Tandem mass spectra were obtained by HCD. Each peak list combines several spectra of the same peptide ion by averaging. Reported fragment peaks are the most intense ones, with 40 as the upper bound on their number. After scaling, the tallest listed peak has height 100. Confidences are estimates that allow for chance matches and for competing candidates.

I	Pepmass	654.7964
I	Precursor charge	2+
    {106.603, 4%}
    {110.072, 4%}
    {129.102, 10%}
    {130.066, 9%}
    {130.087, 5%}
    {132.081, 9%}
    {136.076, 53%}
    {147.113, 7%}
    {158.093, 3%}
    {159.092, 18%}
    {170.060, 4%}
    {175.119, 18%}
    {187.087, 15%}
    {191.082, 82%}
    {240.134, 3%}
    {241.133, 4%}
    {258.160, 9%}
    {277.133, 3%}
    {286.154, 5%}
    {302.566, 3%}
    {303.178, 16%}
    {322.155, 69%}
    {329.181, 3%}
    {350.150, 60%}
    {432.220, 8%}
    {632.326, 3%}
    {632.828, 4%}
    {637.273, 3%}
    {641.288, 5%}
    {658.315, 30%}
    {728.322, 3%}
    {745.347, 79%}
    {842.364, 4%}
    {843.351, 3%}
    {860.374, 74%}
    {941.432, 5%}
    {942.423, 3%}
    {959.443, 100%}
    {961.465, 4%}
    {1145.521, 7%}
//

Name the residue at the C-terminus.
Arginine (R).

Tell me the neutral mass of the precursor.
Using (m/z − 1.00728) × 2, the mass is 1307.578 Da.

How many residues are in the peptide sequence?
The peptide is 10 residues long.

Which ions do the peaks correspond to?
175.119: y1 +R
303.178: y2 +Q
432.220: y3 +E
658.315: y5 +PE
745.347: y6 +S
860.374: y7 +D
959.443: y8 +V
1145.521: y9 +W
350.150: b2 +YW
158.093: y1-NH3
286.154: y2-NH3
641.288: y5-NH3
728.322: y6-NH3
842.364: y7-H2O
843.351: y7-NH3
941.432: y8-H2O
942.423: y8-NH3
322.155: a2
136.076: Imm-Y
159.092: Imm-W

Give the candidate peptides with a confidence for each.
  YWVDSPEEQR (0.99)

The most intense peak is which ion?
Assignment for m/z 959.443: y8, i.e. the last 8 residues (VDSPEEQR), charge 1+.

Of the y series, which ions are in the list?
y1, y2, y3, y5, y6, y7, y8 and y9.

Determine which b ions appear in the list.
b2.